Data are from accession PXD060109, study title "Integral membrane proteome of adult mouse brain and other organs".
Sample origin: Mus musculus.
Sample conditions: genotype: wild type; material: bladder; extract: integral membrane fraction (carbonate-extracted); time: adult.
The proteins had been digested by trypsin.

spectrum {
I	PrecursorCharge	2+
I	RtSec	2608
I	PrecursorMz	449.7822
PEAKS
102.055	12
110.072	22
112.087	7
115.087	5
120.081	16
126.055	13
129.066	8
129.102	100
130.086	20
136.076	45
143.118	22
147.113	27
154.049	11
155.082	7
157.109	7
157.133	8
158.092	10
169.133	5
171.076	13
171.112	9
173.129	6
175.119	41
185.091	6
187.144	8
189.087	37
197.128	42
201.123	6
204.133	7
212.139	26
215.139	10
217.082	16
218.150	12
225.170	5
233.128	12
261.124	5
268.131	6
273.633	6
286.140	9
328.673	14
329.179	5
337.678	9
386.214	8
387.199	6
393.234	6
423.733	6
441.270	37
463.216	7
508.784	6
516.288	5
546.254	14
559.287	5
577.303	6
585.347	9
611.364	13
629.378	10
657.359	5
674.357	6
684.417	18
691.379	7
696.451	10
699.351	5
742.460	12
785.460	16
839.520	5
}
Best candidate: RLLGGNIR [secure]
Modifications: none
Elemental formula: C38H71N15O10
Theoretical neutral mass: 897.5508 Da
Mass error: -1.1 ppm
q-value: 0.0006
Protein's organism: Mus musculus
Stretches of unproven order: G4-N6
Peak labels:
imm R-NH3 112.087
y1-H2O+ 157.109
y1-NH3+ 158.092
y1+ 175.119
b4-NH3++ 212.139
p-NH3++ 441.270
y5+ 516.288
b6+ 611.364
y6+ 629.378
y7+ 742.460